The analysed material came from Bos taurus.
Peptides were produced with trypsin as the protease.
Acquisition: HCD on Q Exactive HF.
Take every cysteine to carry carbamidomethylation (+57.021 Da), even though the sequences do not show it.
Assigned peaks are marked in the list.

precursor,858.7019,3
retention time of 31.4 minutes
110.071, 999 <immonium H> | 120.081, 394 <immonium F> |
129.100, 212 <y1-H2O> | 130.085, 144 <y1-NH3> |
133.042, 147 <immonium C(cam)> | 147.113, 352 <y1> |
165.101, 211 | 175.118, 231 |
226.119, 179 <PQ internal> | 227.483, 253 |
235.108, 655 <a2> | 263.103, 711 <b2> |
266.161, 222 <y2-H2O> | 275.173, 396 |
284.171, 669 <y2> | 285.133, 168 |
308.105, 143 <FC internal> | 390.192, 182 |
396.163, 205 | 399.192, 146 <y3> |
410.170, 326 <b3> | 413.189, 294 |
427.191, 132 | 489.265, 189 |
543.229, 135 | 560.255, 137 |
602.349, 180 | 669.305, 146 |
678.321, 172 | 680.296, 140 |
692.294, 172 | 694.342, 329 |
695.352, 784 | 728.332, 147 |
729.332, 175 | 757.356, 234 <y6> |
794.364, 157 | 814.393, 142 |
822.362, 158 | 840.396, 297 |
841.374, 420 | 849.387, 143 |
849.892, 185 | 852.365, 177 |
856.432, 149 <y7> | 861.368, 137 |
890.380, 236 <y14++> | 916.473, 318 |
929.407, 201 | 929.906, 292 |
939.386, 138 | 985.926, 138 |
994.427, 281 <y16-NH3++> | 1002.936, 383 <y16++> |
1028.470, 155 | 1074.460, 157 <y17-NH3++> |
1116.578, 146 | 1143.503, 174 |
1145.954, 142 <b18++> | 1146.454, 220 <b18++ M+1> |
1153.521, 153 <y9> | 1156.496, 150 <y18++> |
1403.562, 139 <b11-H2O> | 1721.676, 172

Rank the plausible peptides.
DFFCPQHSECICHVCVVDHK (near certain, 99%)

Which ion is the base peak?
The ion observed at m/z 110.071 is immonium H. It represents the immonium ion of histidine.